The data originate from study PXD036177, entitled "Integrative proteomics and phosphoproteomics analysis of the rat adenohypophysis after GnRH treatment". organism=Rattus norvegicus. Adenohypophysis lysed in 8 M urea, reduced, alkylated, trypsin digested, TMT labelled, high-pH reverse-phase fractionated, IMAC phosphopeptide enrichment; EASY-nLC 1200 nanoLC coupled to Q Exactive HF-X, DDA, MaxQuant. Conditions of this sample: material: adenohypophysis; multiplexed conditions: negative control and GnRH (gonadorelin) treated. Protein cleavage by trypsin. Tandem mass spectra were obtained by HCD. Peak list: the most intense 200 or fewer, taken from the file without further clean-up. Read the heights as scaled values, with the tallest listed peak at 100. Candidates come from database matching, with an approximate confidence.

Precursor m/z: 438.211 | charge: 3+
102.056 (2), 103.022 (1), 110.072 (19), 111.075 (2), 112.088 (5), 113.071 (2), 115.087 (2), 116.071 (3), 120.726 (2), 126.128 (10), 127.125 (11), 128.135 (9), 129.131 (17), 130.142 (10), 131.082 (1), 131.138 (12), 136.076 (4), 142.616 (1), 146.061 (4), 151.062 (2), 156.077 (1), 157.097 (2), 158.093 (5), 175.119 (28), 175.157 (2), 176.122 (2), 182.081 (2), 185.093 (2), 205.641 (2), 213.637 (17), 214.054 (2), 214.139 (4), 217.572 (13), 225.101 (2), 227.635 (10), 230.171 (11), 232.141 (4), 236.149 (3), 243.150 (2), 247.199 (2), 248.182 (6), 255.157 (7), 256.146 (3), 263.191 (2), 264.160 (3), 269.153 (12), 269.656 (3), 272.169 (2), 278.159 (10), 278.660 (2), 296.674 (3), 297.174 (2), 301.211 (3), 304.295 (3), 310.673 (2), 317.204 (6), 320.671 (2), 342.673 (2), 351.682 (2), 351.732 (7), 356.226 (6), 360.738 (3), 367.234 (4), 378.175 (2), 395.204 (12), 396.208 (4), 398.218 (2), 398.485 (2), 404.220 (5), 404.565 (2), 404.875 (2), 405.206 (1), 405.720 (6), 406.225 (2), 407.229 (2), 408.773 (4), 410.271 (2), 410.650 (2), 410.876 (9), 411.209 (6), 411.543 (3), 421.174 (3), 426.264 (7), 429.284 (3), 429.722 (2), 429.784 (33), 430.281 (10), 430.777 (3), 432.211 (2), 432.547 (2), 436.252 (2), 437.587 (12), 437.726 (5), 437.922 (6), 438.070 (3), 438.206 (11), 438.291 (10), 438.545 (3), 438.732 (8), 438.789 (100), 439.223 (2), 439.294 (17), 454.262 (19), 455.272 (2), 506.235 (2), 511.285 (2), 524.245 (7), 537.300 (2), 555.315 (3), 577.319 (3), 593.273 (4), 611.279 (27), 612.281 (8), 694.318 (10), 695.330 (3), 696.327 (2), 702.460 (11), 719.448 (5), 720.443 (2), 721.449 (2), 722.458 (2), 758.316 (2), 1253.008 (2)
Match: [TMT6plex]-SHTM[Oxidation]SEYGR (prob. 0.99)
Chemical formula: C51[13C]4H86N15[15N]O19S
Protein: Syntaxin-18 (Stx18, Q68FW4)
Protein's organism: Rattus norvegicus
Peptide ends: one end was not made by the enzyme
Residues whose order the peaks leave open: none
Marked peaks:
102.056: Imm-E
110.072: Imm-H
111.075: Imm-H iso1
112.088: Imm-R-NH3
126.128: tag reporter
127.125: tag reporter
128.135: tag reporter
129.131: tag reporter
130.142: tag reporter
131.138: tag reporter
136.076: Imm-Y
158.093: y1-NH3
175.119: y1
176.122: y1 iso1
227.635: b2++
230.171: cleaved tag
232.141: y2
269.153: b3-H2O++
269.656: b3-H2O++ iso1
278.159: b3++
278.660: b3++ iso1
317.204: b1
342.673: b4-H2O++
378.175: y3-NH3
395.204: y3
396.208: y3 iso1
426.264: a2
432.211: prec-H2O+++
432.547: prec-H2O+++ iso1
436.252: b2-H2O
454.262: b2
506.235: y4-H2O
524.245: y4
537.300: b3-H2O
555.315: b3
593.273: y5-H2O
611.279: y5
612.281: y5 iso1
694.318: y6-CH4SO
758.316: y6